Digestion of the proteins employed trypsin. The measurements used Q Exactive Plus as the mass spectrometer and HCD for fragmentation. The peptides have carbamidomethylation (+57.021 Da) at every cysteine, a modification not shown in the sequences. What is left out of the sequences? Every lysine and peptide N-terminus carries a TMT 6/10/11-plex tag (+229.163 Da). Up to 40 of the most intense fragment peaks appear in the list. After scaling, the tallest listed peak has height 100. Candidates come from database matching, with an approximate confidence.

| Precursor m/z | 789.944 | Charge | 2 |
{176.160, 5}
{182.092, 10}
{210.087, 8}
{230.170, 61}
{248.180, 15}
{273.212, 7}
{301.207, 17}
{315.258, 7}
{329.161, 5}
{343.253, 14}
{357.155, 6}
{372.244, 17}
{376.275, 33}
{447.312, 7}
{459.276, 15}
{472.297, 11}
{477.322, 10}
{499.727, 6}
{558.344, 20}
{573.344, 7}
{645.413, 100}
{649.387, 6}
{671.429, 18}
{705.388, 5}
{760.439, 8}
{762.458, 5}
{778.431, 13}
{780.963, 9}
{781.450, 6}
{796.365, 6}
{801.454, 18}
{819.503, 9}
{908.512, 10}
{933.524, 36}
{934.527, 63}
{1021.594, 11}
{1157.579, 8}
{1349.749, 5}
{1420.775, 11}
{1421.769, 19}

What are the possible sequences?
LETLDEW(ox)AK
Match probability: 90%
Also possible: n/a

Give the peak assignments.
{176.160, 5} ?
{182.092, 10} ?
{210.087, 8} ?
{230.170, 61} whole tag
{248.180, 15} ?
{273.212, 7} ?
{301.207, 17} ?
{315.258, 7} a1
{329.161, 5} ?
{343.253, 14} b1
{357.155, 6} ?
{372.244, 17} ?
{376.275, 33} y1
{447.312, 7} y2
{459.276, 15} ?
{472.297, 11} b2
{477.322, 10} ?
{499.727, 6} ?
{558.344, 20} ?
{573.344, 7} b3
{645.413, 100} ?
{649.387, 6} y3
{671.429, 18} ?
{705.388, 5} ?
{760.439, 8} ?
{762.458, 5} ?
{778.431, 13} y4
{780.963, 9} ?
{781.450, 6} ?
{796.365, 6} ?
{801.454, 18} b5
{819.503, 9} ?
{908.512, 10} ?
{933.524, 36} ?
{934.527, 63} ?
{1021.594, 11} ?
{1157.579, 8} ?
{1349.749, 5} ?
{1420.775, 11} ?
{1421.769, 19} ?

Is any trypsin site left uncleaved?
No missed cleavages.

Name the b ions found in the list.
b1, b2, b3 and b5.